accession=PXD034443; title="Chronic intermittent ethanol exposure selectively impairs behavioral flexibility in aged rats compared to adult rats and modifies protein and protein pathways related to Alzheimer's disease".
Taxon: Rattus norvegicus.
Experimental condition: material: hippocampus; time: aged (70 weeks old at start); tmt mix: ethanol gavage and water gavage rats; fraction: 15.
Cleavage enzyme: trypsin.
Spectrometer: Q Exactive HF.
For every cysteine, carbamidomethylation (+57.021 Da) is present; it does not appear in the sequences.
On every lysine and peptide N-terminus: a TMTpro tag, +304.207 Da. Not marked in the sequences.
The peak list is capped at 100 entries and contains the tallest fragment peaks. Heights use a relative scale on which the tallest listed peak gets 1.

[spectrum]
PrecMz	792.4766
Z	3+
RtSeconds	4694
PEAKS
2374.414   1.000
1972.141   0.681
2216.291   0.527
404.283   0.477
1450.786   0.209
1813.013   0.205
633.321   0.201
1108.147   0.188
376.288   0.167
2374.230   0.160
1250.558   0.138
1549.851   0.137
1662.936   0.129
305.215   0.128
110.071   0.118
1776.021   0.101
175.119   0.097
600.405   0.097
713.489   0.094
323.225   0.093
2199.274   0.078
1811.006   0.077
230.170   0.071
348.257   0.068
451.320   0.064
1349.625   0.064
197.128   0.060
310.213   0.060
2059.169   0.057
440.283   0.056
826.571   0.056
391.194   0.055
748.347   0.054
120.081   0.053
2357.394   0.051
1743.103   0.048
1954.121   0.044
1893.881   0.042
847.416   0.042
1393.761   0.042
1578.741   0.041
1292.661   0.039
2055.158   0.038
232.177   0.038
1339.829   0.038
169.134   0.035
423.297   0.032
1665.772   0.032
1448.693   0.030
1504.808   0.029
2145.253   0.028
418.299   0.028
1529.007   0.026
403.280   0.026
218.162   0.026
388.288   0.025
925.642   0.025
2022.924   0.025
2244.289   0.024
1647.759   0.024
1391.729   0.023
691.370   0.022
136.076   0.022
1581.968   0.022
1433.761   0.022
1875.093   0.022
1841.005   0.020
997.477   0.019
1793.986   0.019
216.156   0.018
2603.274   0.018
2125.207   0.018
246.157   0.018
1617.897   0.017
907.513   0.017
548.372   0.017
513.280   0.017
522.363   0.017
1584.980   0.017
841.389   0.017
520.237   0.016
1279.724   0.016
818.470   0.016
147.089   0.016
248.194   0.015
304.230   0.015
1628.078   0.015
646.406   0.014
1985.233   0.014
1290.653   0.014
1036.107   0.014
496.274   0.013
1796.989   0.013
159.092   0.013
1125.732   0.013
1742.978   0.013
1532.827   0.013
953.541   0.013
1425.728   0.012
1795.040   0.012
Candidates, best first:
- VPVILVGNKVDLESER: very high, 99%
Modifications: only the fixed ones
Formula: C94[13C]14H185N23[15N]4O31
Precursor error: -0.1 ppm
Intensity explained: 43%
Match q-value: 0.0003
Species: Rattus norvegicus
Precursor neutral mass: 2374.408 Da
Stretches of unproven order: S14-E15
Peak labels:
175.119  y1
305.215  whole tag
310.213  int PVI
376.288  a1
391.194  y3
404.283  b1
423.297  int PVIL
520.237  y4
522.363  int PVILV
600.405  b3
633.321  y5
713.489  b4
748.347  y6
826.571  b5
847.416  y7
925.642  b6
1279.724  y8
1393.761  y9
1433.761  y10-NH3
1450.786  y10
1529.007  b9
1532.827  y11-NH3
1549.851  y11
1628.078  b10
1662.936  y12
1743.103  b11
1776.021  y13
1875.093  y14
1954.121  y15-H2O
1972.141  y15
1985.233  b13